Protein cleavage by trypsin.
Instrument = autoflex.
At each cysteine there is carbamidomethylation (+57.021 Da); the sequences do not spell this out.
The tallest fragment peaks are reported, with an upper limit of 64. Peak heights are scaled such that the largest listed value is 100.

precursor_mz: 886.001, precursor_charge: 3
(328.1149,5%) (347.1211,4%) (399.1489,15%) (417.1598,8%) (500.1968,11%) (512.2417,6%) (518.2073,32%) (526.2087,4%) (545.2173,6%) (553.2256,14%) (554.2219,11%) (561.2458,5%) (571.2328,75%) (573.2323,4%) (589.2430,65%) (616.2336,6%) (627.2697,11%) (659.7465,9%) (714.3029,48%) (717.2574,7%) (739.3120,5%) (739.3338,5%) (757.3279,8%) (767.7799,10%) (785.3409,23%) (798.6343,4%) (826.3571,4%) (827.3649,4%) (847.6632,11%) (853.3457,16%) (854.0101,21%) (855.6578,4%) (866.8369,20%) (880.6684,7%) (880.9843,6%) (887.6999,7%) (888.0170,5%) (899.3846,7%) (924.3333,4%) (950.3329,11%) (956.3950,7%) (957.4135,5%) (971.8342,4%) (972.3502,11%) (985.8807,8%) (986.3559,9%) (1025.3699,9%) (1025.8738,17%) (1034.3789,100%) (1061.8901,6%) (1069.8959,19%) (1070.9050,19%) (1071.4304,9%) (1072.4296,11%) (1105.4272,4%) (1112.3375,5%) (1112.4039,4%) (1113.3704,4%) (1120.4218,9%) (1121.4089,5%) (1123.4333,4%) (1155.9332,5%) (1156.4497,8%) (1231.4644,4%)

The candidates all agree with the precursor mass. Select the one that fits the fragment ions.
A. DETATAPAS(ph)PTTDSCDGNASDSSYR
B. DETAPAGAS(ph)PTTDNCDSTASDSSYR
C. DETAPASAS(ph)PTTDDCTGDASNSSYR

Pick A, DETATAPAS(ph)PTTDSCDGNASDSSYR.

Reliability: 99%
Peak assignments: 328.1149 = b3-H2O; 399.1489 = b4-H2O; 417.1598 = b4; 500.1968 = b5-H2O; 512.2417 = y4; 518.2073 = b5; 561.2458 = a6; 571.2328 = b6-H2O; 589.2430 = b6; 616.2336 = y11^2; 627.2697 = y5; 659.7465 = y12^2; 714.3029 = y6; 717.2574 = y13^2; 757.3279 = b8; 767.7799 = y14^2; 785.3409 = y7; 826.3571 = b9-H3PO4; 827.3649 = b9-H3PO4 M+1; 847.6632 = y24^3; 853.3457 = p-H3PO4^3; 866.8369 = y16^2; 899.3846 = y8; 924.3333 = b9; 950.3329 = y17^2; 956.3950 = y9; 1025.3699 = y19-H2O^2; 1025.8738 = y19-NH3^2; 1034.3789 = y19^2; 1069.8959 = y20^2; 1071.4304 = y10; 1072.4296 = y10 M+1; 1120.4218 = y21^2; 1155.9332 = y22^2; 1231.4644 = y11